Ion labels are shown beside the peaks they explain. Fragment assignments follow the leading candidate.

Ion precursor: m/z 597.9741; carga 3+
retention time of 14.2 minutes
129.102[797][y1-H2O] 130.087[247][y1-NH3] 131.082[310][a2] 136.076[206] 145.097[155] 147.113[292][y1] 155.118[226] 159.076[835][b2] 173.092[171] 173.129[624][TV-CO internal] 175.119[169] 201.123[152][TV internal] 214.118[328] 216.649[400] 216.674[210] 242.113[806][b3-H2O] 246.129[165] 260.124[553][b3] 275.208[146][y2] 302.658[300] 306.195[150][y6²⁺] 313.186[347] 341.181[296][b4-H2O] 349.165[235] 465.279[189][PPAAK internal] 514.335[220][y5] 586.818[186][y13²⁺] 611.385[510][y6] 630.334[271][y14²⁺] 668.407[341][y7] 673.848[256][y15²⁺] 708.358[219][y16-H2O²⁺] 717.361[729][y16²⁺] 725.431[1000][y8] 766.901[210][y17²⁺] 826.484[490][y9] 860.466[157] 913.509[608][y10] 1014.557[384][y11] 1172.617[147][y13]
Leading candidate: TGTVSSSGTTSTGGPPAAKK (very high)
Mods: none
Chemical formula: C73H126N22O30
Calculated mass: 1790.9010 Da
Precursor mass error: -0.3 ppm
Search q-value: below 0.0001
From protein: Splicing factor 3b subunit 2 (EmuJ_000523600, A0A068Y0G3)
Position in protein: 634-653
Measured neutral mass: 1790.900 Da
Order not shown by the fragments: T1-G2, G8-T9, P16-A18

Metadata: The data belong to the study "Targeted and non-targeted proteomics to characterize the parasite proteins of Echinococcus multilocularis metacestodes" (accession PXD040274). Biological source: Echinococcus multilocularis. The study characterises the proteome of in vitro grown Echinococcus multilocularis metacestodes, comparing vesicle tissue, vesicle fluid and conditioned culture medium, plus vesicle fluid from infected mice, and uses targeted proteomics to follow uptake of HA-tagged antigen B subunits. Enzyme used for proteolysis: trypsin. The data were collected using HCD fragmentation.